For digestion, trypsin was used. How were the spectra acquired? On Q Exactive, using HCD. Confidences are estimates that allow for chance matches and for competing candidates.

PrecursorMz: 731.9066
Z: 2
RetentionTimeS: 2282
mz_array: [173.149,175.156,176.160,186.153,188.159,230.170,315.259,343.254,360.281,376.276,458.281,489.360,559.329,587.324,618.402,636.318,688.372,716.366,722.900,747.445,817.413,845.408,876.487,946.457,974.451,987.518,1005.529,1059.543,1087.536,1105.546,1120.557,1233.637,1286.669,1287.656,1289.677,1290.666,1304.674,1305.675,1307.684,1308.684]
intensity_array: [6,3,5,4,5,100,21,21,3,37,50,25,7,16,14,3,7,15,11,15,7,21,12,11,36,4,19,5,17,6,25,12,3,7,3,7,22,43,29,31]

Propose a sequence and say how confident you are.
#1 [TMT6plex]-IDEEEELK[TMT6plex] [99%]

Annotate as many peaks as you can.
{"tag ion": 230.17, "b2": 458.28, "y1": 376.28, "b6": 974.45, "y2": 489.36, "y7": 1120.56, "b1": 343.25, "b5": 845.41, "a1": 315.26, "y6": 1005.53, "b7": 1087.54, "b3": 587.32, "b4": 716.37, "y4": 747.45, "y3": 618.40, "y5": 876.49, "precursor-H2O 2+": 722.90, "a6": 946.46, "a4": 688.37, "a3": 559.33, "a5": 817.41, "a7": 1059.54, "y6-H2O": 987.52}

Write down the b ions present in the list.
b1, b2, b3, b4, b5, b6 and b7.